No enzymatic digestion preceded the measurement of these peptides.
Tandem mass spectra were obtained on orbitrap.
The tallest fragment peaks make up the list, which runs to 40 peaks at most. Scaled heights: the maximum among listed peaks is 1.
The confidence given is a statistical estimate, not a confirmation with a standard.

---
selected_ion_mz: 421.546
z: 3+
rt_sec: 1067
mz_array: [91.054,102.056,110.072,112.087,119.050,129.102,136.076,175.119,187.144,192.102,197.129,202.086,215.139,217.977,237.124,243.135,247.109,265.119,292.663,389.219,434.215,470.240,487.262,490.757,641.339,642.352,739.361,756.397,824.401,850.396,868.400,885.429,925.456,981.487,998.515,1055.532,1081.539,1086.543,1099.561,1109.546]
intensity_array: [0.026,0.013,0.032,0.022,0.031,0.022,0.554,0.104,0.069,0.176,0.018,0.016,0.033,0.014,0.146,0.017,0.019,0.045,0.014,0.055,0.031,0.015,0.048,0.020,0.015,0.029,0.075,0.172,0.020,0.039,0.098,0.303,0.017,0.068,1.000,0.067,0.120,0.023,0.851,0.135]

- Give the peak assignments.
  y8+ at 998.515, y9+ at 1099.561, imm Y at 136.076, y7+ at 885.429, a2+ at 237.124, y1+ at 175.119, y7-NH3+ at 868.400, y6-NH3+ at 739.361, internal TI-CO at 187.144, y8-NH3+ at 981.487, b2+ at 265.119, internal TI at 215.139, imm H at 110.072, y7-H2O++ at 434.215, imm R-NH3 at 112.087, y8-H2O++ at 490.757, b2-H2O+ at 247.109, internal TI-H2O at 197.129, internal IE at 243.135, imm E at 102.056

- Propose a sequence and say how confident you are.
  {"YTIENSSHRR": "confident"}

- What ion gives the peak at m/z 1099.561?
  The peak at m/z 1099.561 is y9+: the last 9 residues (TIENSSHRR), charge 1+.

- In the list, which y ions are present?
  y1, y7, y8 and y9.

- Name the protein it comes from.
  Bifunctional apoptosis regulator (BFAR, Q9NZS9), residues 228 to 237.